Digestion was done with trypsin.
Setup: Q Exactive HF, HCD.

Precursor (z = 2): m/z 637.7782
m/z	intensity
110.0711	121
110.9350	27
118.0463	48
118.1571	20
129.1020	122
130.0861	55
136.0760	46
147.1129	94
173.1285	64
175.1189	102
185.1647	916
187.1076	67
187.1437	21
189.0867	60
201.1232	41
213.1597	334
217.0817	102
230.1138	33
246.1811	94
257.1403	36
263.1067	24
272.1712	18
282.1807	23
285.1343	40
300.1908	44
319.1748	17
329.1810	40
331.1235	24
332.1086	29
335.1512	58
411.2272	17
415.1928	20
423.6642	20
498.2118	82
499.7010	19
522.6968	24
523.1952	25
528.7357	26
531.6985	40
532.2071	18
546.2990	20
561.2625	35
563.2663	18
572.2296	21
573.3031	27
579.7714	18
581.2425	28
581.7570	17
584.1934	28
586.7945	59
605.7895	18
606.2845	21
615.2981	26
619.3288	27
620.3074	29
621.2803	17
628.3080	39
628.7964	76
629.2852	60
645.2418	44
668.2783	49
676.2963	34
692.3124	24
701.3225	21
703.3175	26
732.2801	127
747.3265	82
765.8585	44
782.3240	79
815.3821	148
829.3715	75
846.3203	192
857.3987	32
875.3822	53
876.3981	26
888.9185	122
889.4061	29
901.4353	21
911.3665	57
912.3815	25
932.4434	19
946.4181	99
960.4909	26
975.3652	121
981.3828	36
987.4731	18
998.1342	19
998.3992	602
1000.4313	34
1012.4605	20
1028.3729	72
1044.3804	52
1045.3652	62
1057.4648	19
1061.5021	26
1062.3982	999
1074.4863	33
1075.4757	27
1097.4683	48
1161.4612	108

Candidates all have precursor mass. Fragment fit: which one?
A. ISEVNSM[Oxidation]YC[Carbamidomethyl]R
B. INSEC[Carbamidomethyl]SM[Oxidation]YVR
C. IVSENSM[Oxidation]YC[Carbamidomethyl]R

C: IVSENSM[Oxidation]YC[Carbamidomethyl]R.

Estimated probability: 99%
Ions assigned:
mz,ion
175.1189,y1
335.1512,y2
498.2118,y3
645.2418,y4
732.2801,y5
846.3203,y6
423.6642,y6(2+)
975.3652,y7
1062.3982,y8
531.6985,y8(2+)
1161.4612,y9
581.2425,y9(2+)
213.1597,b2
300.1908,b3
668.2783,y5-CH4SO
782.3240,y6-CH4SO
911.3665,y7-CH4SO
998.3992,y8-CH4SO
1044.3804,y8-H2O
1045.3652,y8-NH3
499.7010,y8-CH4SO(2+)
522.6968,y8-H2O(2+)
523.1952,y8-NH3(2+)
1097.4683,y9-CH4SO
572.2296,y9-H2O(2+)
282.1807,b3-H2O
411.2272,b4-H2O
185.1647,a2
187.1076,int(VS)
189.0867,int(SE-CO)
217.0817,int(SE)
331.1235,int(SEN)
136.0760,imm. Y
Another precursor seems to contribute: DDTIHEDSDVK [z=2] - y1 147.1129, y2 246.1811, b3 332.1086, y5 563.2663, y6 692.3124, y7 829.3715, b9 1028.3729